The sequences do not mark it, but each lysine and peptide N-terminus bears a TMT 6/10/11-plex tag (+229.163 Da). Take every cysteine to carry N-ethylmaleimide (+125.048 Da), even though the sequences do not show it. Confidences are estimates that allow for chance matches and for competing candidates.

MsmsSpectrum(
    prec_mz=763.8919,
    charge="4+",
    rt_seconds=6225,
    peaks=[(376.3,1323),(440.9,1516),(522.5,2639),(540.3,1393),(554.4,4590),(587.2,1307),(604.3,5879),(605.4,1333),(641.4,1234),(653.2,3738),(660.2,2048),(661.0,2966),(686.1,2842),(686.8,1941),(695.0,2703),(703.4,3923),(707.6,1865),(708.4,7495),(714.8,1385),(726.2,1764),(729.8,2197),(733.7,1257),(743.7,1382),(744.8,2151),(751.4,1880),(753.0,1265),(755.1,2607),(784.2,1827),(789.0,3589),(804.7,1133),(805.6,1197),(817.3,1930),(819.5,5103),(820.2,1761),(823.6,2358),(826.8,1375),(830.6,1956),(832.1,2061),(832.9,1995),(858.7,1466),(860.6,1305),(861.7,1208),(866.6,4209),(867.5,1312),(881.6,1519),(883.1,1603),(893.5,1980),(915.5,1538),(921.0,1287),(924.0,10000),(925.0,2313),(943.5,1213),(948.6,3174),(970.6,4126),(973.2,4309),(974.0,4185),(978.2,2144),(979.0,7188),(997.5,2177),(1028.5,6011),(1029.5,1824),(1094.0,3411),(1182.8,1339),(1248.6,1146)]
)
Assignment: VVNAPIFHVNSDDPEAVMYVCK with a sodium ion in place of a proton (+21.982 Da); the site is not settled
Match probability: 0.90
Protein: 2-oxoglutarate dehydrogenase complex component E1 (Ogdh, Q60597)
Organism: Mus musculus
Precursor neutral mass: 3051.538 Da
Marked peaks: {"y1": 376.3, "b8^2+": 554.4, "y2": 604.3, "y2 isotope": 605.4, "b10^2+": 661.0, "y3": 703.4, "y9^2+": 708.4, "b12-H2O^2+": 753.0, "b13^2+": 819.5, "b6 or y11^2+": 823.6, "y4": 866.6, "y4 isotope": 867.5, "y13^2+": 924.0, "b15^2+": 943.5, "b7": 970.6, "y14^2+": 973.2, "b16^2+": 979.0, "y5": 997.5, "b17^2+": 1028.5, "b18^2+": 1094.0}

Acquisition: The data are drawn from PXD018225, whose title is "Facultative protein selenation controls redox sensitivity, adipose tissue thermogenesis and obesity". Material from Mus musculus was analysed. Digested with trypsin. Instrument: LTQ Orbitrap Velos, CID. Expect fragment mass errors of up to 0.5 m/z.